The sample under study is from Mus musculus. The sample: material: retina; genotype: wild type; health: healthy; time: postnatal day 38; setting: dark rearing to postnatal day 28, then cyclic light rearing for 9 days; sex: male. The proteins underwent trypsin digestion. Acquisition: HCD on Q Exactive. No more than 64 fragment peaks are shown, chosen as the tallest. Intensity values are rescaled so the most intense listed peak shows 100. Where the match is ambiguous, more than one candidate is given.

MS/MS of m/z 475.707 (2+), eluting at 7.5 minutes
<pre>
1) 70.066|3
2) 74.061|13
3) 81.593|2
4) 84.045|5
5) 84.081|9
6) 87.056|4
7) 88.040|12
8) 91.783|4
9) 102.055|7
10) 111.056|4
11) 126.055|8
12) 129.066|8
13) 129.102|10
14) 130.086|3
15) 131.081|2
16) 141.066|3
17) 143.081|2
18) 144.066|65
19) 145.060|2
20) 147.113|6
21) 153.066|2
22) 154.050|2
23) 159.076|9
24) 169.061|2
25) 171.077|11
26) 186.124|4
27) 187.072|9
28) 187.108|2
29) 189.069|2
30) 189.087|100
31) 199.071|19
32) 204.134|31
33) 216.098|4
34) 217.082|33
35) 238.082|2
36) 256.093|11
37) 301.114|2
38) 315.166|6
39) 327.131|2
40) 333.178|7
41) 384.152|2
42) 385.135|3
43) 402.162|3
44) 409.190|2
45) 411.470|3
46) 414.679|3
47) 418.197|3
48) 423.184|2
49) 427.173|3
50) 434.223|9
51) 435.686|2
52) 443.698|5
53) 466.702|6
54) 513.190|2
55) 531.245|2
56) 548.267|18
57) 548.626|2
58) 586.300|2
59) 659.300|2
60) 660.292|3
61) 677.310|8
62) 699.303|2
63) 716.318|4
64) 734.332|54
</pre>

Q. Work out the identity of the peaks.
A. 147.113 = y1 | 204.134 = y2 | 333.178 = y3 | 434.223 = y4 | 548.267 = y5 | 677.310 = y6 | 734.332 = y7 | 418.197 = y8^2+ | 217.082 = b2 | 129.102 = y1-H2O | 130.086 = y1-NH3 | 186.124 = y2-H2O | 187.108 = y2-NH3 | 315.166 = y3-H2O | 531.245 = y5-NH3 | 659.300 = y6-H2O | 716.318 = y7-H2O | 409.190 = y8-H2O^2+ | 199.071 = b2-H2O | 256.093 = b3-H2O | 385.135 = b4-H2O | 88.040 = a1 | 189.087 = a2 | 466.702 = precursor-H2O^2+ | 131.081 = int(TG-CO) | 141.066 = int(TG-H2O) | 159.076 = int(TG) | 169.061 = int(GE-H2O) | 187.072 = int(GE) | 216.098 = int(NT) | 301.114 = int(GEN) | 402.162 = int(TGEN) | 74.061 = T immonium | 84.045 = E-H2O immonium | 84.081 = K-NH3 immonium | 87.056 = N immonium | 102.055 = E immonium

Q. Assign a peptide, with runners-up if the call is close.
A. DTGENTEGK [0.99]

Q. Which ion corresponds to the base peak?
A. It is a2 at m/z 189.087: the first 2 residues (DT), charge 1+, minus CO.

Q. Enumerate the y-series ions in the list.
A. y1, y2, y3, y4, y5, y6, y7 and y8.